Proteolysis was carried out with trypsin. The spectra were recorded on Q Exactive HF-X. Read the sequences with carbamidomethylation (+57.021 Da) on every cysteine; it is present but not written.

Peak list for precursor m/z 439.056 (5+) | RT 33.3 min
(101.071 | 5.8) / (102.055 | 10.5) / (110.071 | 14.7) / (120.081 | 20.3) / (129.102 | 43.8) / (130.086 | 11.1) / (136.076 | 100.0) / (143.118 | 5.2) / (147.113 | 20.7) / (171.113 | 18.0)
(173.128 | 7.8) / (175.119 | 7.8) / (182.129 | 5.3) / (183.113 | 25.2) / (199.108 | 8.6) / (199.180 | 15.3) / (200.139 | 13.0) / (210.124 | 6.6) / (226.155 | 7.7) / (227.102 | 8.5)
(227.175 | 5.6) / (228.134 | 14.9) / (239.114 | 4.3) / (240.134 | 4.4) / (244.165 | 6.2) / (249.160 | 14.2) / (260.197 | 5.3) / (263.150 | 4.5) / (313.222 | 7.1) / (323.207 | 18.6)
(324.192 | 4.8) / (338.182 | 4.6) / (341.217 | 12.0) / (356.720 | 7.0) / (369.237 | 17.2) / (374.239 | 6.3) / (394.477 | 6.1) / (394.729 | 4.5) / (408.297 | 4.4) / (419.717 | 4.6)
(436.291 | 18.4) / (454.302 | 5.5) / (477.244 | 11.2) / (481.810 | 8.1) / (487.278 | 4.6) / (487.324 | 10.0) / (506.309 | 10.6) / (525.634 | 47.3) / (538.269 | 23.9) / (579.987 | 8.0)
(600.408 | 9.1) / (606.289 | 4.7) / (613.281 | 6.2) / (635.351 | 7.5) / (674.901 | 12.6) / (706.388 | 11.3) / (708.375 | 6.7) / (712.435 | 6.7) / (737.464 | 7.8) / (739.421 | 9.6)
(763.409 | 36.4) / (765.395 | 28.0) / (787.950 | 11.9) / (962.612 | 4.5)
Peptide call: QVLLYPEKEEPKHILNIK
Confidence: near certain
PTMs: none
Calculated mass: 2190.2412 Da
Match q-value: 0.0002
Precursor neutral mass: 2190.244 Da
Order taken from the database: Q1-V2, K8-E10, P11-K12
Ions assigned: immonium Y (136.076) | y13^3 (525.634) | y1-18 (129.102) | y1 (147.113) | b3-18 (323.207) | b4-18 (436.291) | y6^2 (369.237) | int(LL-28) (199.180) | b2 (228.134) | immonium H (110.071) | a2 (200.139) | y11^2 (674.901) | b3 (341.217) | y13^2 (787.950) | y1-17 (130.086) | immonium E (102.055) | y4 (487.324) | y12^2 (739.421) | y5 (600.408) | int(PE-28) (199.108) | int(PE) (227.102) | y8^2 (481.810) | y14^3 (579.987) | y6 (737.464) | int(PK) (226.155) | a3 (313.222) | b2-18 (210.124) | y3 (374.239) | y4^2 (244.165) | int(PEKEE) (613.281) | a1 (101.071) | int(LL) (227.175) | b4 (454.302) | y2 (260.197) | b3-17 (324.192) | y8 (962.612)